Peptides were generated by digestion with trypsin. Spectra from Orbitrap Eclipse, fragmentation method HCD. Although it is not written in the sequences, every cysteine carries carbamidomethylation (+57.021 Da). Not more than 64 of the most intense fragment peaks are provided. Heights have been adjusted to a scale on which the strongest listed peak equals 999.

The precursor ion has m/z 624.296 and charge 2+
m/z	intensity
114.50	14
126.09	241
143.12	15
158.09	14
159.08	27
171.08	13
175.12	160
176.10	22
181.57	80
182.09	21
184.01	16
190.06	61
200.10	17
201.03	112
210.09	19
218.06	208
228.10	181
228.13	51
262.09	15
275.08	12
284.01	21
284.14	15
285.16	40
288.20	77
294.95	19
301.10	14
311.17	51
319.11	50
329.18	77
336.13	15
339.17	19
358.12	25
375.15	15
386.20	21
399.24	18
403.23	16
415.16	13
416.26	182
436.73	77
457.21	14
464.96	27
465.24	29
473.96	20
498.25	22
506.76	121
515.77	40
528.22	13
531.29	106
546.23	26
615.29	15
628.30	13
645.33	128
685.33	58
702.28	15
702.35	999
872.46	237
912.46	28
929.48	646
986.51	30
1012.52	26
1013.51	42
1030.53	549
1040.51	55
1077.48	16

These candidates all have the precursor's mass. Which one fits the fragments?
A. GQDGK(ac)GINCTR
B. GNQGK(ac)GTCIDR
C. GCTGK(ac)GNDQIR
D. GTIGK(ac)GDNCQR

Best fit: C
The number of matched b and y ions is 1 for A, 3 for B, 15 for C and 4 for D.

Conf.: firm, 99%
Annotated peaks:
  175.12 y1
  288.20 y2
  416.26 y3
  531.29 y4
  645.33 y5
  702.35 y6
  872.46 y7
  436.73 y7++
  929.48 y8
  465.24 y8++
  1030.53 y9
  515.77 y9++
  218.06 b2
  319.11 b3
  546.23 b5
  158.09 y1-NH3
  399.24 y3-NH3
  628.30 y5-NH3
  685.33 y6-NH3
  912.46 y8-NH3
  1012.52 y9-H2O
  1013.51 y9-NH3
  506.76 y9-H2O++
  301.10 b3-H2O
  358.12 b4-H2O
  528.22 b5-H2O
  190.06 a2
  615.29 precursor-H2O++
  159.08 internal TG
  228.13 internal GK(ac)
  262.09 internal CT
  285.16 internal GK(ac)G
  311.17 internal TGK(ac)-H2O
  329.18 internal TGK(ac)
  386.20 internal TGK(ac)G
  415.16 internal GNDQ
  457.21 internal K(ac)GND
  126.09 imm. K(ac)-NH3
  143.12 imm. K(ac)